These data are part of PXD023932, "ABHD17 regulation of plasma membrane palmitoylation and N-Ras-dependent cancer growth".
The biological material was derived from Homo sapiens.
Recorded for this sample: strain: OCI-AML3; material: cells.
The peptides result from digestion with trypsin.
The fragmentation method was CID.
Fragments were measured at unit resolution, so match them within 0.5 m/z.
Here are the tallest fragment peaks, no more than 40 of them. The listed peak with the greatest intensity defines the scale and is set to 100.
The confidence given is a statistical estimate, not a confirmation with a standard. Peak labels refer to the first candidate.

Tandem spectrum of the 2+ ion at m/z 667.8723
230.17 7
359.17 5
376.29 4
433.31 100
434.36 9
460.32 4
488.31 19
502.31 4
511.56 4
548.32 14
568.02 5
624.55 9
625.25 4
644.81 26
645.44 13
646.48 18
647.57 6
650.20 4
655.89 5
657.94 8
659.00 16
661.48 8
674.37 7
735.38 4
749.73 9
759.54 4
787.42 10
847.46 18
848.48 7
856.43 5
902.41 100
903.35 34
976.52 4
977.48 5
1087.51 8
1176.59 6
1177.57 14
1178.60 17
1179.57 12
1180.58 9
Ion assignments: 376.29 y1, 433.31 y2, 548.32 y3, 661.48 y4, 847.46 y5, 976.52 y6, 488.31 b2, 674.37 b3, 787.42 b4, 902.41 b5, 460.32 a2, 646.48 a3, 659.00 precursor-H2O^2+, 434.36 y2 iso1, 848.48 y5 iso1, 903.35 b5 iso1
Peptide call: [TMT6plex]-T[Formyl]EWLDGK[TMT6plex] - fairly confident, 90%
Mods: a TMT 6/10/11-plex tag on the N-terminus, formylation on T1 and a TMT 6/10/11-plex tag on K7
Chemical formula: C55[13C]8H97N11[15N]2O18
Theoretical neutral mass: 1333.7284 Da
Intensity explained: 66%
Bonds covered: 6 of 6
Precursor neutral mass: 1333.730 Da
Order not fixed by the main ion series: none